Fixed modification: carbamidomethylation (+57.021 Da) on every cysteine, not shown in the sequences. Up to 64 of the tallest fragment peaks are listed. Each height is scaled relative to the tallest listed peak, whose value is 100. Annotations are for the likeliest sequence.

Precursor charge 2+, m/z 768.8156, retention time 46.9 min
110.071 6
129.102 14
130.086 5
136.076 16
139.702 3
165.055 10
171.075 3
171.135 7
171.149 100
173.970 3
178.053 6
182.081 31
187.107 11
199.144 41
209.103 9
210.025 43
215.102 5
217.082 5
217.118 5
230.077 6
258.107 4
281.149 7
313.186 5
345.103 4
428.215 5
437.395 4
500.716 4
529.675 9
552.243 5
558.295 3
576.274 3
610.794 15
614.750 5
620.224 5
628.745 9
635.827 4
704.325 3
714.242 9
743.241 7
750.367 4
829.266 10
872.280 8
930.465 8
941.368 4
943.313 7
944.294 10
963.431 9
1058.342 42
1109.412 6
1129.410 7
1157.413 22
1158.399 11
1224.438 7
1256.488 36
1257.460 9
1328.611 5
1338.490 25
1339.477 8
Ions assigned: y1 at 182.081, y2 at 281.149, y9 at 1109.412, y10 at 1224.438, y11 at 1338.490, b2 at 199.144, b3 at 313.186, b4 at 428.215, b8 at 941.368, b11 at 1256.488, b11++ at 628.745, b11-NH3++ at 620.224, a2 at 171.149, int. DV-CO at 187.107, int. DV at 215.102, int. ND at 230.077, int. NDD at 345.103, imm. H at 110.071, imm. Y at 136.076
Sequence: VVNDDCTHEADVY
Estimated probability: 99%
Other candidates: none found
Molecular formula: C63H93N17O26S
Intensity explained: 48%
Backbone bonds with an ion: 6 of 12
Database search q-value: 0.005
Protein's organism: Homo sapiens
Order not fixed by the main ion series: D5-H8, E9-D11

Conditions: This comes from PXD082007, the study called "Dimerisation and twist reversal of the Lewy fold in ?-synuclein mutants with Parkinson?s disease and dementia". Organism: Homo sapiens. Conditions of this sample: material: brain; extract: sarkosyl-insoluble fraction; method: label-free LC-MS/MS, Q Exactive Plus. Enzyme: trypsin. These are HCD spectra.